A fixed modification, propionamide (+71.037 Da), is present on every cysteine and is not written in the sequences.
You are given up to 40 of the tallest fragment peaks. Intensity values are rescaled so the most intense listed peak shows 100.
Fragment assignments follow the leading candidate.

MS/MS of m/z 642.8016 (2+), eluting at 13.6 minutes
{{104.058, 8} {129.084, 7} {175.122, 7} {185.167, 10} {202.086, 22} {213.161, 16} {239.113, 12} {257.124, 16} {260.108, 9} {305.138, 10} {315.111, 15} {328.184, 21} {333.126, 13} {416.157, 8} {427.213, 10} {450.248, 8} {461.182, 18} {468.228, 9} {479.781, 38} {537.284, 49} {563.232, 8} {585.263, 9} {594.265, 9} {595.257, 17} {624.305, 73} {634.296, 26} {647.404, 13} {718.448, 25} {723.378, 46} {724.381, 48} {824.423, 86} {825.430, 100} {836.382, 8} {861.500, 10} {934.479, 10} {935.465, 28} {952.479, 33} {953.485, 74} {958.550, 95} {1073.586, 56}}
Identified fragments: 175.122 [y1 +R], 450.248 [y3 +QF], 537.284 [y4 +S], 624.305 [y5 +S], 723.378 [y6 +V], 824.423 [y7 +T], 952.479 [y8 +Q], 202.086 [b3 +GGS], 333.126 [b4 +M], 461.182 [b5 +Q], 934.479 [y8-18], 935.465 [y8-17], 468.228 [y8-17(2+)], 315.111 [b4-18], 634.296 [p-17(2+)], 260.108 [int MQ]
Top hit: GGSMQTVSSQFR, 99%
Monoisotopic mass: 1283.5928 Da; Precursor mass error: -3.3 ppm; Share of listed intensity explained: 42%; Backbone bonds with an ion: 8 of 11; Neutral mass: 1283.589 Da; Stretches of unproven order: G1-S3, Q10-F11

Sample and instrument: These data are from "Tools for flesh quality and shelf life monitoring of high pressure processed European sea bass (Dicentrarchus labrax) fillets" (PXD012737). Sample species: Dicentrarchus labrax. Conditions of this sample: run type: pooled QC. Proteolytic enzyme: trypsin. MS used: TripleTOF 5600.